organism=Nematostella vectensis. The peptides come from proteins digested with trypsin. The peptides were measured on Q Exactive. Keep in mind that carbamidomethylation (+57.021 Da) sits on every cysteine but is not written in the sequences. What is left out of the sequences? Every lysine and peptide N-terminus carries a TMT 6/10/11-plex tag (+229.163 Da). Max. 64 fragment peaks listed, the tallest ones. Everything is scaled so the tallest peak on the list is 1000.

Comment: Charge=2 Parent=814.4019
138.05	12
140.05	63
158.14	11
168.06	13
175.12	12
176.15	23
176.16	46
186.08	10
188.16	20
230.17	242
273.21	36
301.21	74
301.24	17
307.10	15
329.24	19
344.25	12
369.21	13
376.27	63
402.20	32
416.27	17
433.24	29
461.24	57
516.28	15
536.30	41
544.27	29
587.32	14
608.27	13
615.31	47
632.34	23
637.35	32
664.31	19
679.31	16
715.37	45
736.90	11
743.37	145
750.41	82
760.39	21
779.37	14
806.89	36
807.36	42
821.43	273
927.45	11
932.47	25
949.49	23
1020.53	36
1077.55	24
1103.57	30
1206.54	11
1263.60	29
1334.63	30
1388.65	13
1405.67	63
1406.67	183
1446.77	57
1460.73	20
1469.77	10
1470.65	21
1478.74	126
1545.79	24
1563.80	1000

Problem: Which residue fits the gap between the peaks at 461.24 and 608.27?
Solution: Gap: 147.03 | Match: methionine (M) with oxidation | Residue mass: 147.04

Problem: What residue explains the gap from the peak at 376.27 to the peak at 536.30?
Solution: Measured gap 160.03 versus residue mass 160.03: a match to cysteine (C) with carbamidomethylation.

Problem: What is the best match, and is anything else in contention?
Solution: ACM[Oxidation]AQPSTCK, 99%

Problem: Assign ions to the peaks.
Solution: 230.17 tag ion, 273.21 a1, 301.21 b1, 376.27 y1, 433.24 a2, 461.24 b2, 536.30 y2, 544.27 b3-CH4SO, 608.27 b3, 615.31 b4-CH4SO, 637.35 y3, 664.31 y9^2, 679.31 b4, 743.37 b5-CH4SO, 779.37 a5, 807.36 b5, 821.43 y5, 927.45 b7-CH4SO, 932.47 y6-NH3, 949.49 y6, 1020.53 y7, 1103.57 y8-CH4SO, 1263.60 y9-CH4SO

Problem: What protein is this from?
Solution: Uncharacterized protein (NEMVEDRAFT_v1g177334, A7RFX6), residues 185 to 194.

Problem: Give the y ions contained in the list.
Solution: y1, y2, y3, y5, y6, y7 and y9.

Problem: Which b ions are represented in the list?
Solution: b1, b2, b3, b4 and b5.

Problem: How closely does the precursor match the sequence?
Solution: Theoretical m/z 814.4040; mass error -2.5 ppm.